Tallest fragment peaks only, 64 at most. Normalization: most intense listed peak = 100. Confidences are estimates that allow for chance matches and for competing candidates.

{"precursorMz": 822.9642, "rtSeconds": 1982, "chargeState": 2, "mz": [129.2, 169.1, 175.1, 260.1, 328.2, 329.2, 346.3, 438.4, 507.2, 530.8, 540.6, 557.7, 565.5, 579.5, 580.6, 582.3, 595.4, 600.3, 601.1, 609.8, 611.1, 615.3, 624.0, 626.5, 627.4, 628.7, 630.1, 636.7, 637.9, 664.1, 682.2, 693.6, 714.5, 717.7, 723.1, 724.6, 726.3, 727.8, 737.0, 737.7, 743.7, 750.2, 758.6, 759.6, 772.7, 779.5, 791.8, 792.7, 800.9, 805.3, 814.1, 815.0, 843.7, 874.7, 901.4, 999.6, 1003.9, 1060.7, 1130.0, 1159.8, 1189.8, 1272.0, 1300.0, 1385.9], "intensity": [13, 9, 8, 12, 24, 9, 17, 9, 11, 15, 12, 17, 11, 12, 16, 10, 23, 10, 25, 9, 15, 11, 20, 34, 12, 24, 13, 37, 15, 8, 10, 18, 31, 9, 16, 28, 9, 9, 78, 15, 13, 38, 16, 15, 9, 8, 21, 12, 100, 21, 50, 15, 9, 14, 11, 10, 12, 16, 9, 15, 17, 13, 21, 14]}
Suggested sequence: GDLSLVGPRPHAVQAK (0.95)
PTMs: none; Formula: C72H121N23O21; Theoretical neutral mass: 1643.9107 Da; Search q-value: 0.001; Precursor neutral mass: 1643.914 Da; Order not fixed by the main ion series: G1-D2, L3-S4, G7-A12, A15-K16
Annotated peaks: 129.2 (y1-H2O); 328.2 (y3-H2O); 346.3 (y3); 530.8 (y10++); 580.6 (y11++); 601.1 (b12++); 636.7 (y12++); 714.5 (b14++); 737.0 (y14++); 750.2 (b15++ or y7); 814.1 (parent-H2O++); 1060.7 (y10); 1159.8 (y11); 1300.0 (b13)

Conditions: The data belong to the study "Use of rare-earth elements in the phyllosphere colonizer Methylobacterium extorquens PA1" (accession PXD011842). Sampled organism(s): Methylorubrum extorquens PA1. Sample details: strain: PA1; material: bacterial cells. Protease: trypsin. Instrument: Orbitrap Fusion, HCD. Fragment tolerance: 0.5 m/z.